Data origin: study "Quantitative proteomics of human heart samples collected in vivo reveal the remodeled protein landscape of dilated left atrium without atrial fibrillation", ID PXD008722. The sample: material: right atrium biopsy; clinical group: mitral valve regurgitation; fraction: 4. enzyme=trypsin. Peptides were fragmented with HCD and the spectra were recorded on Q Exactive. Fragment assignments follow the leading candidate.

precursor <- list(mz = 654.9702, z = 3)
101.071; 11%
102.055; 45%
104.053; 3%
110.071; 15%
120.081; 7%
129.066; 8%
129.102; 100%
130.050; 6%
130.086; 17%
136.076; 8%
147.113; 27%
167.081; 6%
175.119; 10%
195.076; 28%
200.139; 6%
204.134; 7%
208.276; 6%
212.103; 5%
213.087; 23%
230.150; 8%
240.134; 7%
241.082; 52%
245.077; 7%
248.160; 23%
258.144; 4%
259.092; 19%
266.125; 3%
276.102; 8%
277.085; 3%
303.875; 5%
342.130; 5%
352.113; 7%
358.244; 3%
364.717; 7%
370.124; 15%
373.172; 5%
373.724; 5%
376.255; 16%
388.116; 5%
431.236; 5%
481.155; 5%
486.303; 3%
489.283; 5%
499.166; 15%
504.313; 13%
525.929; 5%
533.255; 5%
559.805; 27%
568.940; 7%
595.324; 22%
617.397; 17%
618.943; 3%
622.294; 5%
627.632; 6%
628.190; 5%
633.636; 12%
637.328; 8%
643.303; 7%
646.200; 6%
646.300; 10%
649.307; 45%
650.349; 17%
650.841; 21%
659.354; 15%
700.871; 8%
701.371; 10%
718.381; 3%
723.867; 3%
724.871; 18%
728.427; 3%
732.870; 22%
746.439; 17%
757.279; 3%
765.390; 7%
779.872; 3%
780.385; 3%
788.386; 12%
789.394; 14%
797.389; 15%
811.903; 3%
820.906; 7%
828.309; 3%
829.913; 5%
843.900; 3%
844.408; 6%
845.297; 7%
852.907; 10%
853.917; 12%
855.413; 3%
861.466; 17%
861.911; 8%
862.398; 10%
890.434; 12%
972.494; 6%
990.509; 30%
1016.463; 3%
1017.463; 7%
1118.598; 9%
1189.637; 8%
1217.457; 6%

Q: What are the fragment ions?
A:
147.113,y1 +K
248.160,y2 +T
376.255,y3 +K
504.313,y4 +Q
617.397,y5 +L
746.439,y6 +E
373.724,y6^2
861.466,y7 +D
431.236,y7^2
990.509,y8 +E
1118.598,y9 +K
559.805,y9^2
1189.637,y10 +A
595.324,y10^2
659.354,y11^2 +Q
732.870,y12^2 +M(ox)
797.389,y13^2 +E
861.911,y14^2 +E
241.082,b2 +(pyro)-QE
370.124,b3 +E
499.166,b4 +E
646.200,b5 +M(ox)
845.297,b7 +QA
1217.457,b10 +KED
129.102,y1-H2O
130.086,y1-NH3
230.150,y2-H2O
358.244,y3-H2O
486.303,y4-H2O
728.427,y6-H2O
364.717,y6-H2O^2
972.494,y8-H2O
650.349,y11-H2O^2
650.841,y11-NH3^2
700.871,y12-CH4SO^2
723.867,y12-H2O^2
765.390,y13-CH4SO^2
788.386,y13-H2O^2
829.913,y14-CH4SO^2
852.907,y14-H2O^2
352.113,b3-H2O
481.155,b4-H2O
628.190,b5-H2O
213.087,a2
342.130,a3
633.636,precursor-CH4SO^3
200.139,int AK
240.134,int KE-H2O
245.077,int ED
258.144,int KE
259.092,int EE
276.102,int M(ox)Q
277.085,int EM(ox)
373.172,int KED
101.071,imm. Q
102.055,imm. E
104.053,imm. M
701.371,y12-CH4SO^2 isotope

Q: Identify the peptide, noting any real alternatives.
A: (pyro)-QEEEM(ox)QAKEDELQKTK (0.99)

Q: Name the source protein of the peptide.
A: Myosin-11 (MYH11, P35749), residues 850 to 865.

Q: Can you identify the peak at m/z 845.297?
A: That peak, m/z 845.297, is b7: the first 7 residues (QEEEMQA), charge 1+.